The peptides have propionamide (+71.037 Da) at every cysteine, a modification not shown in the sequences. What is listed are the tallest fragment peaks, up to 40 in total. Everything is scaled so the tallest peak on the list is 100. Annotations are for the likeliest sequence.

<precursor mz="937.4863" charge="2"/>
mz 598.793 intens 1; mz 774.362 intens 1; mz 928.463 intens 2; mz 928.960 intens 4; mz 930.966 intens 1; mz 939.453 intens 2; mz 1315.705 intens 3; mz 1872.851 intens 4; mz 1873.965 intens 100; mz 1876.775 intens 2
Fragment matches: y11 = 1315.705, b7 = 774.362, precursor-18(2+) = 928.463, precursor-17(2+) = 928.960, precursor = 1873.965
Best match: KLSDDNTIGKEEIQQR, probability 60%; else none of these, probability 40%
Neutral mass: 1872.958 Da

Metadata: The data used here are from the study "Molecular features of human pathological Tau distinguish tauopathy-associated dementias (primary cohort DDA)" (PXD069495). Sample: Homo sapiens. Experimental condition: material: cerebral cortex; clinical group: chronic traumatic encephalopathy; extract: sarkosyl-insoluble fraction. enzyme=trypsin. The measurements were made on timsTOF Pro.